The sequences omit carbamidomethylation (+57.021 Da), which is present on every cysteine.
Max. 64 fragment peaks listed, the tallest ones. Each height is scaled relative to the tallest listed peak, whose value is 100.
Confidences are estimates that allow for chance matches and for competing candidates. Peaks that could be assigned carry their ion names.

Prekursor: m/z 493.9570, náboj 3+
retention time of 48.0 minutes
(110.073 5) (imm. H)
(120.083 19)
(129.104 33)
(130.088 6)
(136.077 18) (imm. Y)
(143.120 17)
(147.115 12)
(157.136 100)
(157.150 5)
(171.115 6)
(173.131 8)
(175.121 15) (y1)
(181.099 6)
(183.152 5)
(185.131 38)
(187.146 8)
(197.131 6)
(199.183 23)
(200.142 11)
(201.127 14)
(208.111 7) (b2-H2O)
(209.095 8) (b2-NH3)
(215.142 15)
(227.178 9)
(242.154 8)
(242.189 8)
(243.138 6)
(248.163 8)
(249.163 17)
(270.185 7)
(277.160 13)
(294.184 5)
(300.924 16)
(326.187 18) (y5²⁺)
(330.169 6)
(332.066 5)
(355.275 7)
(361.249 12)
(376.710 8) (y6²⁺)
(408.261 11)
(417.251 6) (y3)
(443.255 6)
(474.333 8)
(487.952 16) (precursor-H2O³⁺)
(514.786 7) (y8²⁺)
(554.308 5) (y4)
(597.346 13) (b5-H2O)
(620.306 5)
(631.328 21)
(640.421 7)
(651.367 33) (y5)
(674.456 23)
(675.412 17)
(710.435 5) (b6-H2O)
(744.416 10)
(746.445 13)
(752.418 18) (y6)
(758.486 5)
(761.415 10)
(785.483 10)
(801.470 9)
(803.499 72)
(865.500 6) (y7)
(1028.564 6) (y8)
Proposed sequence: QPIIYITPHLER
ID confidence: 99%
Modified residues: none
Chemical formula: C69H110N18O18
Monoisotopic mass: 1478.8245 Da
Precursor error: +16.6 ppm
Explained intensity: 22%
Bonds covered: 7 of 11
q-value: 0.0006
Neutral mass: 1478.849 Da

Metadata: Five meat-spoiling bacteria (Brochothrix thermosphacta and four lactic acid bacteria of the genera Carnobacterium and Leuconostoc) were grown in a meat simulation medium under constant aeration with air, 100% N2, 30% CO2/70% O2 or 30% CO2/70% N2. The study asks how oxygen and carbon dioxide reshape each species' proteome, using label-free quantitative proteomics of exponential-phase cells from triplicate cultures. The sample: material: bacterial cells; medium: meat simulation medium; time: exponential growth phase. Protease used: trypsin. MS/MS on Q Exactive HF-X, fragmentation by HCD.